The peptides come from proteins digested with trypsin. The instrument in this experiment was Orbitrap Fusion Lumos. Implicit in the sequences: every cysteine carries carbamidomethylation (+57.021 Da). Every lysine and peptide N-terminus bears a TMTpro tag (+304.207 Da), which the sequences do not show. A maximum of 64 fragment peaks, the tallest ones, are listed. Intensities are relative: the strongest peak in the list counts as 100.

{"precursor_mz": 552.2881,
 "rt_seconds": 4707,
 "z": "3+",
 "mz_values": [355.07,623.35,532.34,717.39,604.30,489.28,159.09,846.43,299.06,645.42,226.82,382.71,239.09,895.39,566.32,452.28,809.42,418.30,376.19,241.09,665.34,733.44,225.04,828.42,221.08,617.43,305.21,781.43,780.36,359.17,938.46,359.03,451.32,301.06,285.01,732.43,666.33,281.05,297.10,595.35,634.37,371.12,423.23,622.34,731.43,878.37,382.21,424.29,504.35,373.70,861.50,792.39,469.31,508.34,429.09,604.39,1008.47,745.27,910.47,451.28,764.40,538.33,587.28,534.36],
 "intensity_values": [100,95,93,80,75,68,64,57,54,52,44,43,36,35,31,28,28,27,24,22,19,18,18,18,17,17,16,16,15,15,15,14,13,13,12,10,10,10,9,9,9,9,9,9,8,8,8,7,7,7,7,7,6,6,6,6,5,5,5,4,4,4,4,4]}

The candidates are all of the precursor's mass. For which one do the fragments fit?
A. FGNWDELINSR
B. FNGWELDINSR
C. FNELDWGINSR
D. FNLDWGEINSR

The peptide is FNGWELDINSR (B). Matching the b and y ions to the spectrum gives 6 for A, 10 for B, 4 for C and 4 for D.

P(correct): 0.99
Identified fragments: 159.09 imm W | 305.21 intact tag | 359.17 y3-NH3 | 376.19 y3 | 424.29 a1 | 452.28 b1 | 489.28 y4 | 538.33 a2 | 566.32 b2 | 587.28 y5-NH3 | 595.35 a3 | 604.30 y5 | 623.35 b3 | 717.39 y6 | 781.43 a4 | 792.39 b4-NH3 | 809.42 b4 | 828.42 y7-H2O | 846.43 y7 | 910.47 a5 | 938.46 b5
Probable co-eluting peptide: INLLDDNQFTR (3+, m/z 551.64): 423.23 y3 | 532.34 b2 | 645.42 b3 | 665.34 y5 | 780.36 y6 | 895.39 y7 | 1008.47 y8